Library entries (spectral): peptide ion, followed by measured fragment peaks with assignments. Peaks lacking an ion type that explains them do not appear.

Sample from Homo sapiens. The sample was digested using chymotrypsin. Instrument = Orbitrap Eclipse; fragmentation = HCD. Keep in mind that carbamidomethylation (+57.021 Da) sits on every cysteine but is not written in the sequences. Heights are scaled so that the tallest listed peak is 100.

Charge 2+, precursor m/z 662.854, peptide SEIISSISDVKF
120.081 13 F immonium
166.086 11 y(1)+
189.087 29 a(2)+
199.180 14 int(II-CO)
201.123 9 int(IS)
217.082 100 b(2)+
227.175 7 int(II)
228.171 7 int(VK)
243.134 3 int(EI)
277.154 3 y(2)-NH3+
294.181 31 y(2)+
302.171 6 a(3)+
312.156 4 b(3)-H2O+
314.207 4 int(IIS)
316.151 4 int(ISD)
330.166 60 b(3)+
393.250 12 y(3)+
403.183 5 int(SISD)
443.250 8 b(4)+
508.277 7 y(4)+
595.309 17 y(5)+
708.393 7 y(6)+
795.425 16 y(7)+
864.444 4 y(8)-H2O+
882.455 83 y(8)+
932.463 8 b(9)+
977.534 4 y(9)-H2O+
995.539 46 y(9)+
1108.621 20 y(10)+
P(correct): 0.99

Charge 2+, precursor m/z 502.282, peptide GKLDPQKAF
120.080 30 F immonium
166.086 37 y(1)+
169.097 15 b(2)-NH3+
186.124 88 b(2)+
237.124 22 y(2)+
281.197 43 b(3)-H2O+
299.208 36 b(3)+
354.214 48 int(PQK)
365.220 52 y(3)+
414.236 62 b(4)+
419.748 14 b(8)++
425.251 43 int(PQKA)
590.330 100 y(5)+
639.342 25 b(6)+
818.440 27 y(7)+
P(correct): 0.99

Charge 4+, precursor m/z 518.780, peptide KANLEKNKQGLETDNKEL
132.101 53 y(1)+
183.113 34 b(2)-NH3+
200.139 33 b(2)+
243.135 95 y(2)-H2O+
297.155 52 b(3)-NH3+
389.239 36 y(3)+
410.239 55 b(4)-NH3+
427.267 37 b(4)+
503.280 63 y(4)+
539.281 44 b(5)-NH3+
556.309 71 b(5)+
618.313 74 y(5)+
677.368 40 b(12)++
719.363 100 y(6)+
798.441 44 b(7)+
848.397 40 y(7)+
P(correct): 0.99